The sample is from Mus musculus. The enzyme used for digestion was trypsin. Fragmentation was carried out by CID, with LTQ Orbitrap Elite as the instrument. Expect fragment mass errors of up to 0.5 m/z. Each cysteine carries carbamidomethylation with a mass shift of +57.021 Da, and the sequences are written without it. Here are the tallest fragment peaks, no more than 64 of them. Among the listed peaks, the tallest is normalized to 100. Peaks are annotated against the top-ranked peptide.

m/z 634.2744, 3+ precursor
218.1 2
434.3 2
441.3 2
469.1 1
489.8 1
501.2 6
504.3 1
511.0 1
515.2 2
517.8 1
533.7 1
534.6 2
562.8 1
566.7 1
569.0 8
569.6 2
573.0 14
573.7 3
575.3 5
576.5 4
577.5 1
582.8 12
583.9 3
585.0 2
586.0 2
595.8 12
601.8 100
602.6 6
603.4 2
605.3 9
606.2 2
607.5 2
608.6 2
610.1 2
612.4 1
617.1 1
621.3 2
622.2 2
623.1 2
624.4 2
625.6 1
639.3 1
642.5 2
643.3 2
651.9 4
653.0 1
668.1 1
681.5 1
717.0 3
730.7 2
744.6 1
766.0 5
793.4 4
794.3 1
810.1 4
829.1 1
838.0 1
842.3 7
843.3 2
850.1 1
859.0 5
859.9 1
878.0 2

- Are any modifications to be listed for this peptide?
  Yes (phosphorylation on S7 and phosphorylation on S13).

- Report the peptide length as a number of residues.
  It contains 18 residues.

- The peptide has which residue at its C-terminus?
  Lysine, written K.

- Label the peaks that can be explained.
  y5 = 501.2 | y17(3+) = 605.3 | b16(2+) = 842.3 | y16-H3PO4(2+) = 810.1 | b13-H3PO4(2+) = 651.9 | b16-H3PO4(2+) = 793.4 | y16(3+) or y17-H3PO4(3+) = 573.0 | prec-H3PO4(3+) = 601.8

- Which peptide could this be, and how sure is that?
  SPAEAKS[Phospho]PGEAKS[Phospho]PGEAK
Match probability: 0.85
Also possible: S[Phospho]PAEAKSPGEAKS[Phospho]PGEAK [0.15]

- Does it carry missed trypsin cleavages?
  The count is 2, after K6 and K12.

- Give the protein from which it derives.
  Neurofilament heavy polypeptide (Nefh, P19246), residues 535 to 552.

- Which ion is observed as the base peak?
  Peak m/z 601.8 -> prec-H3PO4(3+): the whole peptide after loss of phosphoric acid.